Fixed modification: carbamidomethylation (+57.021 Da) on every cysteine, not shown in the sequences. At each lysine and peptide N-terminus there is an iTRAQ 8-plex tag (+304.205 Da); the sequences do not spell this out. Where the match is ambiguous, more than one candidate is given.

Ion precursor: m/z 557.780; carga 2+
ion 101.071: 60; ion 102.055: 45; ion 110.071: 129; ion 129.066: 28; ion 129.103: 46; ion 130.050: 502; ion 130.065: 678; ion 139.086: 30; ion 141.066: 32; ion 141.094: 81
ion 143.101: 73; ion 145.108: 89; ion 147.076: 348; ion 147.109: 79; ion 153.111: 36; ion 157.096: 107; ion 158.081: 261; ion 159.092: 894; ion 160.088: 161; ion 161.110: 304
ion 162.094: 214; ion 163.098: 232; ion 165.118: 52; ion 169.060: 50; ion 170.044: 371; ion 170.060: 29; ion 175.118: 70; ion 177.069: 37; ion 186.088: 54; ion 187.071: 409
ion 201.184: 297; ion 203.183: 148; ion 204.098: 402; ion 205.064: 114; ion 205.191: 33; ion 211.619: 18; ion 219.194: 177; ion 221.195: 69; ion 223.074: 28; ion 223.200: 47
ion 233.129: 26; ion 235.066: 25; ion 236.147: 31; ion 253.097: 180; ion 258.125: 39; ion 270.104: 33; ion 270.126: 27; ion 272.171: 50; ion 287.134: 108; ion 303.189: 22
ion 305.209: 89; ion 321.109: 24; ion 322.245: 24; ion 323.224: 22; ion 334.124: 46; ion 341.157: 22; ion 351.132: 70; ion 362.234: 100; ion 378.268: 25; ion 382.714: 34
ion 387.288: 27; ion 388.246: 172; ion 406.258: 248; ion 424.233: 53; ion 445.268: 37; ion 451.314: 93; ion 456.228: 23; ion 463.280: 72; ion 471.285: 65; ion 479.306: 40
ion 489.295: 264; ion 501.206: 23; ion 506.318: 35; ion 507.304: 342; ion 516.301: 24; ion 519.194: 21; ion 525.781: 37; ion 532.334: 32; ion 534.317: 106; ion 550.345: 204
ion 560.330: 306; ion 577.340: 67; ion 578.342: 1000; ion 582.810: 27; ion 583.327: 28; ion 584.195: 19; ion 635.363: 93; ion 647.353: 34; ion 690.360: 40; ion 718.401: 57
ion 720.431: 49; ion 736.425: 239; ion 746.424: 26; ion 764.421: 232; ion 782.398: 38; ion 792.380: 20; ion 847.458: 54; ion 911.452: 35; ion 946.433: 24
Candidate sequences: {"TTAWM(ox)GQ": 0.99}
Molecular formula: C41[13C]7H75N12[15N]O15S
Cleavages seen: 6 of 6
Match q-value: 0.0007
Taxon: Phaeodactylum tricornutum
Order not shown by the fragments: none
Ions assigned: 101.071 Q immonium, 129.066 y1-18, 130.050 y1-17, 147.076 y1, 159.092 W immonium, 177.069 internal-M(ox)G-28, 186.088 y2-18, 187.071 y2-17, 204.098 y2, 205.064 internal-M(ox)G, 287.134 y3-64, 305.209 tag ion, 351.132 y3, 378.268 a1, 406.258 b1, 479.306 a2, 489.295 b2-18, 507.304 b2, 525.781 parent-64(2+), 550.345 a3, 560.330 b3-18, 578.342 b3, 736.425 a4, 764.421 b4, 847.458 b5-64, 911.452 b5

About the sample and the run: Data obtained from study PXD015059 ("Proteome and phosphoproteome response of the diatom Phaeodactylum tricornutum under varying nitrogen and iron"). The sample was taken from Phaeodactylum tricornutum. The sample: material: cells. For digestion, trypsin was used. Mass spectrometer used: LTQ Orbitrap Velos.